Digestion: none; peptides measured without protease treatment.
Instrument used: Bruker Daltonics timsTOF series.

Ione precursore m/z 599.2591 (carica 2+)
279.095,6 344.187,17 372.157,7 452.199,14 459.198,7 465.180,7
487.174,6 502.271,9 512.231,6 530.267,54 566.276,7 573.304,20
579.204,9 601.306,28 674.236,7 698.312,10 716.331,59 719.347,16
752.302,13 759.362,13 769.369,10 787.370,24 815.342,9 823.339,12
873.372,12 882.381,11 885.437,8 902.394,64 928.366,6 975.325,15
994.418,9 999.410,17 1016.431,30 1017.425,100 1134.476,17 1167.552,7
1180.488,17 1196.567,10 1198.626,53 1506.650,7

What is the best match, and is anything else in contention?
SGKAWADADNY
Estimated confidence: firm, 99%

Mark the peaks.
[(279.095, "y2-NH3"), (344.187, "b4"), (502.271, "a5"), (530.267, "b5"), (573.304, "a6"), (579.204, "y5-H2O"), (601.306, "b6"), (698.312, "b7-H2O"), (716.331, "b7"), (759.362, "a8"), (769.369, "b8-H2O"), (787.370, "b8"), (902.394, "b9"), (999.410, "b10-NH3"), (1016.431, "b10")]

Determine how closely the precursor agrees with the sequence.
Using the theoretical m/z of 599.2622, one obtains an error of -5.1 ppm.

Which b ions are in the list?
b4, b5, b6, b7, b8, b9 and b10.

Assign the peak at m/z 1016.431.
The ion at m/z 1016.431 is b10, corresponding to the first 10 residues (SGKAWADADN), charge 1+.